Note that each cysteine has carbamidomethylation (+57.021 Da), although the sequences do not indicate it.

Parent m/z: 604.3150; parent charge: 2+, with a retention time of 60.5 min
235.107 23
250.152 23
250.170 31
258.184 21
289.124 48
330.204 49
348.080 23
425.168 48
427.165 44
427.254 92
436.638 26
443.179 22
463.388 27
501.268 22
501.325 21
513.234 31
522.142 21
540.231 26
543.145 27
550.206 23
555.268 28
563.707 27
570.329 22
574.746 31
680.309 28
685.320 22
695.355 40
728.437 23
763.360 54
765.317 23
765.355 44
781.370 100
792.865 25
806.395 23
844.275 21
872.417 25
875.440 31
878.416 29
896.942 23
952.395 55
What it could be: {"QPDPETLPPTL": 0.60}
Measured neutral mass: 1206.615 Da
Fragment ions:
330.204 → y3+
427.254 → y4+
443.179 → internal DPET
540.231 → internal PDPET
550.206 → b5-NH3+
763.360 → b7-H2O+
781.370 → b7+
878.416 → b8+

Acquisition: Source organism: Escherichia coli. Experimental condition: run type: fraction series; extract: tryptic digest, SCX StageTip fractionation; fraction: SCX fraction 2. Enzyme used for proteolysis: trypsin. MS/MS acquired on timsTOF Pro.